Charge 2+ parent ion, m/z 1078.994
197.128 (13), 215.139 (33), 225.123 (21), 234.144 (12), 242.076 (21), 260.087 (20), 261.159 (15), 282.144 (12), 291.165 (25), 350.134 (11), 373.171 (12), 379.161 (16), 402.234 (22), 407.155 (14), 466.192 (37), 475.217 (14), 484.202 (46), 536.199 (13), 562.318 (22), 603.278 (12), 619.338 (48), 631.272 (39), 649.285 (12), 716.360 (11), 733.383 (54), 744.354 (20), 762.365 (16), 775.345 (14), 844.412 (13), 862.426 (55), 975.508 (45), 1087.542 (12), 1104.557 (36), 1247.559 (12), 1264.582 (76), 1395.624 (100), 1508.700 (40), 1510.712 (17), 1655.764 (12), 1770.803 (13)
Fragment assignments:
| m/z | ion |
|---|---|
| 234.144 | y2 |
| 291.165 | y3 |
| 562.318 | y6 |
| 619.338 | y7 |
| 733.383 | y8 |
| 862.426 | y9 |
| 975.508 | y10 |
| 1104.557 | y11 |
| 1264.582 | y12 |
| 1395.624 | y13 |
| 1508.700 | y14 |
| 1655.764 | y15 |
| 1770.803 | y16 |
| 649.285 | b6 |
| 762.365 | b7 |
| 716.360 | y8-17 |
| 844.412 | y9-18 |
| 1247.559 | y12-17 |
| 225.123 | b2-18 |
| 282.144 | b3-18 |
| 484.202 | b5-18 |
| 631.272 | b6-18 |
| 744.354 | b7-18 |
| 215.139 | a2 |
| 242.076 | internal GSD-18 |
| 260.087 | internal GSD |
| 261.159 | internal FL |
| 350.134 | internal SDF |
| 373.171 | internal IGSD |
| 407.155 | internal GSDF |
Peptide call: EIGSDFLMC[+57.0215]EIENGGTLGSK (prob. 99%)
Elemental formula: C90H145N23O34S2; Theoretical neutral mass: 2155.9766 Da; Explained intensity: 84%; Cleavages seen: 13 of 19; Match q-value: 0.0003

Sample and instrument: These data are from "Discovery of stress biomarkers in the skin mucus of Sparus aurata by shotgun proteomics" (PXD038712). The sample was prepared from Sparus aurata. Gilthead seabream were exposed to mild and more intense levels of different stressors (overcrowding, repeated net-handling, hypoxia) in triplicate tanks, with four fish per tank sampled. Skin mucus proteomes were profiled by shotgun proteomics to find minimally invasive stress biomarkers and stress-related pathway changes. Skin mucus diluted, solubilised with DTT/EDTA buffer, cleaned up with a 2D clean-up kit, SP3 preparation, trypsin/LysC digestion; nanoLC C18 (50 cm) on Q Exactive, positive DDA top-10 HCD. Experimental condition: material: skin mucus; treatment: hypoxia. Cleaved with trypsin. Analysis was carried out on Q Exactive.